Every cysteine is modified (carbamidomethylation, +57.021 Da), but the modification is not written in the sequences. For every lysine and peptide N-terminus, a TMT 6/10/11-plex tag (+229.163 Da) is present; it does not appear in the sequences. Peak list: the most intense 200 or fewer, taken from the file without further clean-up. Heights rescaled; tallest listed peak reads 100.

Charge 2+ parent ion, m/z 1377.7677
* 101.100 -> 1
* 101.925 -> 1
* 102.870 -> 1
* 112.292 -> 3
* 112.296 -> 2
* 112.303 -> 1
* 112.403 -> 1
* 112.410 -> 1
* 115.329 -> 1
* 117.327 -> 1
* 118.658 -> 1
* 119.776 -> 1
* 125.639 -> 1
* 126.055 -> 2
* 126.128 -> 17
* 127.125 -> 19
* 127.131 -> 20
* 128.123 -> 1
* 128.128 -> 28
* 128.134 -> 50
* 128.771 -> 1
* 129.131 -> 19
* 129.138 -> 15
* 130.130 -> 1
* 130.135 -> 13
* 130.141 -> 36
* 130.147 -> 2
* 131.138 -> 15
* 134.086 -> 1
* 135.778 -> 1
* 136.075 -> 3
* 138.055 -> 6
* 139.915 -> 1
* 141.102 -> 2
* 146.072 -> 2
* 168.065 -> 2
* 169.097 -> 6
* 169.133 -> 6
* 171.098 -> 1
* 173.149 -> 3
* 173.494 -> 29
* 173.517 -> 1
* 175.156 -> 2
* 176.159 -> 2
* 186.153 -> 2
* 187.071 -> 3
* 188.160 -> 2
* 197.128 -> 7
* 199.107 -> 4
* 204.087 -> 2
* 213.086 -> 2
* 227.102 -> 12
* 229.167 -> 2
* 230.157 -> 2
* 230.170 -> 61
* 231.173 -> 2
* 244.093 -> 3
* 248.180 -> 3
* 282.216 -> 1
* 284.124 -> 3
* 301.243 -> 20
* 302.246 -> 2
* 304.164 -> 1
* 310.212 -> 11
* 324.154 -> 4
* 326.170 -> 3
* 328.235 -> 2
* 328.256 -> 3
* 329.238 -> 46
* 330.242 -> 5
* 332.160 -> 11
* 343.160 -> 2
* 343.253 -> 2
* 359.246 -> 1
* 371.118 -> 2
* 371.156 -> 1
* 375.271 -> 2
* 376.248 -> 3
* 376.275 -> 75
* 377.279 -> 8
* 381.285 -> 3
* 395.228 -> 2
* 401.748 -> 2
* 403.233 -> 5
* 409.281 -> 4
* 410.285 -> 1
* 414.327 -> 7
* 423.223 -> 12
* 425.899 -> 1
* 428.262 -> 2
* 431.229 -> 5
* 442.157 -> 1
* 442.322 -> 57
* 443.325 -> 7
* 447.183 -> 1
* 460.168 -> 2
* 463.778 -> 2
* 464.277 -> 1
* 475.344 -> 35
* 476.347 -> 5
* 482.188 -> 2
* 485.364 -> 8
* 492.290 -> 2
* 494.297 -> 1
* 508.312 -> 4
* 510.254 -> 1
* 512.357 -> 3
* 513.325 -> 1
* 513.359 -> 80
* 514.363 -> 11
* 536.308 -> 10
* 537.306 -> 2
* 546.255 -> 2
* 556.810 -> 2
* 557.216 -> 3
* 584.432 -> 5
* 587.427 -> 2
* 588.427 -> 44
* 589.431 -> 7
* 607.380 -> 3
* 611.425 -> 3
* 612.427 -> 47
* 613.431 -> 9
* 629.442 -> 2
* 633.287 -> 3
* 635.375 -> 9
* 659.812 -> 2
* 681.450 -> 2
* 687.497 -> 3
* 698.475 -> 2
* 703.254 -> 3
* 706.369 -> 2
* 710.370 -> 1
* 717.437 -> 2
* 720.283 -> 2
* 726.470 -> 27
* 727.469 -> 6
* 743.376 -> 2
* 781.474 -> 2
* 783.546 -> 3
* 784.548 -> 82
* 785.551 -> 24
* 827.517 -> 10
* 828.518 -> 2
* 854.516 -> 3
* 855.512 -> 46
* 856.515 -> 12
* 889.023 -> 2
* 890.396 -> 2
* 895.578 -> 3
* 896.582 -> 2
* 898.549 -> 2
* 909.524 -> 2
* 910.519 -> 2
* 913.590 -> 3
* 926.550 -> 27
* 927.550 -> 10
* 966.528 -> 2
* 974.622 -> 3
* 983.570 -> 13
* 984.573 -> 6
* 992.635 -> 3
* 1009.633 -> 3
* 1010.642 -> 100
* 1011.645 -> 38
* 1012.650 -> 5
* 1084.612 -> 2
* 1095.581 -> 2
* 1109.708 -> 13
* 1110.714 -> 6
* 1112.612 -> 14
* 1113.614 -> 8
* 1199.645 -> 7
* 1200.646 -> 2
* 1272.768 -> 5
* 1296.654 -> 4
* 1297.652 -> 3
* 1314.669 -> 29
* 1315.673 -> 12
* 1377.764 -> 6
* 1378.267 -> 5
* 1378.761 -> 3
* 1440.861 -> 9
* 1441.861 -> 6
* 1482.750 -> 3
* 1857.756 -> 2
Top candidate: VLAVNEAGESDPAYVPEPVLVK [almost certain]
Modifications: only the fixed ones
Precursor error: -1.8 ppm
Bonds covered: 20 of 21
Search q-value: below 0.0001
Neutral mass: 2753.521 Da
Order taken from the database: P12-A13
Interpreted peaks: 126.128 tag reporter, 127.125 tag reporter, 127.131 tag reporter, 128.123 tag reporter, 128.128 tag reporter, 128.134 tag reporter, 129.131 tag reporter, 129.138 tag reporter, 130.130 tag reporter, 130.135 tag reporter, 130.141 tag reporter, 130.147 tag reporter, 131.138 tag reporter, 136.075 imm Y, 141.102 int PA-CO, 169.097 int PA, 169.133 int VP-CO, 187.071 int GE, 197.128 int VP, 199.107 int PE-CO, 213.086 int DP, 227.102 int PE, 230.170 cleaved tag, 231.173 cleaved tag isotope, 244.093 int NE, 284.124 int DPA, 301.243 a(1), 302.246 a(1) isotope, 310.212 int PVL, 324.154 int PEP, 326.170 int VPE, 329.238 b(1), 330.242 b(1) isotope, 332.160 int PAY, 343.160 int VNE, 359.246 y(1)-NH3, 371.156 int SDPA, 376.275 y(1), 377.279 y(1) isotope, 409.281 int PVLV, 410.285 int PVLV isotope, 414.327 a(2), 423.223 int VPEP, 431.229 int PAYV, 442.322 b(2), 443.325 b(2) isotope, 447.183 int DPAY, 475.344 y(2), 476.347 y(2) isotope, 485.364 a(3), 513.359 b(3), 514.363 b(3) isotope, 536.308 int PEPVL, 537.306 int PEPVL isotope, 584.432 a(4), 588.427 y(3), 589.431 y(3) isotope, 612.427 b(4), 613.431 b(4) isotope, 635.375 int PEPVLV, 687.497 y(4), 698.475 a(5), 726.470 b(5), 727.469 b(5) isotope, 784.548 y(5), 785.551 y(5) isotope, 827.517 a(6), 828.518 a(6) isotope, 855.512 b(6), 856.515 b(6) isotope, 895.578 y(6)-H2O, 896.582 y(6)-H2O isotope, 898.549 a(7), 909.524 b(7)-NH3, 910.519 b(7)-NH3 isotope, 913.590 y(6), 926.550 b(7), 927.550 b(7) isotope, 983.570 b(8), 984.573 b(8) isotope, 992.635 y(7)-H2O, 1010.642 y(7), 1011.645 y(7) isotope, 1012.650 y(7) 2nd isotope, 1084.612 a(9), 1095.581 b(9)-NH3, 1109.708 y(8), 1110.714 y(8) isotope, 1112.612 b(9), 1113.614 b(9) isotope, 1199.645 b(10), 1200.646 b(10) isotope, 1272.768 y(9), 1296.654 b(11)-H2O, 1297.652 b(11)-H2O isotope, 1314.669 b(11), 1315.673 b(11) isotope, 1377.764 parent++, 1378.267 parent++ isotope, 1378.761 parent++ 2nd isotope, 1440.861 y(11), 1441.861 y(11) isotope, 1482.750 b(13)

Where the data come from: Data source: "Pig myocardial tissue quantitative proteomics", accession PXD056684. Derived from Sus scrofa domesticus. Conditions of this sample: strain: Large White; material: myocardial tissue. The enzyme used for digestion was trypsin. Note that the data were acquired on Orbitrap Fusion with HCD fragmentation.